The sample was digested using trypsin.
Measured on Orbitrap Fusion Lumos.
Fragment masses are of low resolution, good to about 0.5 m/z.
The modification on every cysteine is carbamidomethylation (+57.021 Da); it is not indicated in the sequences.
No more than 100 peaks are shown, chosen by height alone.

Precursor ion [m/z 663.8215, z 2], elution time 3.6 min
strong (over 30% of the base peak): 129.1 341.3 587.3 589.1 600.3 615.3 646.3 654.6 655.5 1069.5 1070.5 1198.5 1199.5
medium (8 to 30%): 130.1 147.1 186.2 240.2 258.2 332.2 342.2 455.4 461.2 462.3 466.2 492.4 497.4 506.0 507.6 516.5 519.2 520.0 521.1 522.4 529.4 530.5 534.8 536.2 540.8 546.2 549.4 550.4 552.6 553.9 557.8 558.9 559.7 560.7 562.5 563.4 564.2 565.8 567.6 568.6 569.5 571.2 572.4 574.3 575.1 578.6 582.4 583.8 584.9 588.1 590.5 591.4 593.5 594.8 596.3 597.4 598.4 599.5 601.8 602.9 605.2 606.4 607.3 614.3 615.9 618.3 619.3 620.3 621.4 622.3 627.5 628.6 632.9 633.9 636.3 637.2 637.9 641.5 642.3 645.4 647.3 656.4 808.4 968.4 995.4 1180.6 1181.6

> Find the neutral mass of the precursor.
1325.628 Da, the result of (m/z minus 1.00728) times 2.

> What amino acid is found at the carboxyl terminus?
Lysine (K)

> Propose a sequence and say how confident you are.
#1 KEFEM(+15.99)SNLQGK 99%

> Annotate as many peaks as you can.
{"129.1": "y1-H2O", "147.1": "y1", "186.2": "y2-H2O", "240.2": "b2-H2O", "258.2": "b2", "332.2": "y3", "341.3": "b5^2", "646.3": "y6", "647.3": "y6 13C", "654.6": "parent-H2O^2", "995.4": "b8", "1069.5": "y9", "1070.5": "y9 13C", "1198.5": "y10", "1199.5": "y10 13C"}

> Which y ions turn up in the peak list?
y1, y3, y6, y9 and y10.